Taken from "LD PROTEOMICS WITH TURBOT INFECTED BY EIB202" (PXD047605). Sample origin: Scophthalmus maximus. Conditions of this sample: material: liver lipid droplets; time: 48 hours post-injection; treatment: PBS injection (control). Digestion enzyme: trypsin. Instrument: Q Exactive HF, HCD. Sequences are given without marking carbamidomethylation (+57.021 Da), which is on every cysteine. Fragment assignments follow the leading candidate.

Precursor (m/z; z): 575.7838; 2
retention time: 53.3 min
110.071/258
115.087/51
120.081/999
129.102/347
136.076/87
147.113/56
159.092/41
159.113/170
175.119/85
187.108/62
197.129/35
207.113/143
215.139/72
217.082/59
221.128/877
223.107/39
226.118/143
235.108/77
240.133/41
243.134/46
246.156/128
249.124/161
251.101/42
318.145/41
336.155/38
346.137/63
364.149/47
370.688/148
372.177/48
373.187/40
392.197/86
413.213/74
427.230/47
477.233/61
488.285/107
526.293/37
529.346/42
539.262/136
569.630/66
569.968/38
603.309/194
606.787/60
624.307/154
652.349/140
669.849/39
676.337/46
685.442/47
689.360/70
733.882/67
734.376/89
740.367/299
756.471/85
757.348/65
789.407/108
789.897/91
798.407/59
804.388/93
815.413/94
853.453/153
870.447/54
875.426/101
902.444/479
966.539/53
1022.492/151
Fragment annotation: 147.113 -> y1, 392.197 -> y3, 539.262 -> y4, 652.349 -> y5, 815.413 -> y6, 902.444 -> y7, 249.124 -> b2, 336.155 -> b3, 129.102 -> y1-18, 318.145 -> b3-18, 221.128 -> a2, 223.107 -> SY-28 internal, 251.101 -> SY internal, 120.081 -> immonium F, 136.076 -> immonium Y
Sequence: TFSYLFNMK
Match confidence: near certain
Not ruled out: none in contention
Modified residues: none | Elemental formula: C55H79N11O14S | Mass error: +0.2 ppm | Explained intensity: 46% | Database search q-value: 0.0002 | Precursor neutral mass: 1149.553 Da
Apparently also in the isolation window: FSELPQFADYLHEK (3+), giving 235.108 -> b2, 364.149 -> b3, 413.213 -> y3, 477.233 -> b4, 689.360 -> y5, 804.388 -> y6, 875.426 -> y7, 1022.492 -> y8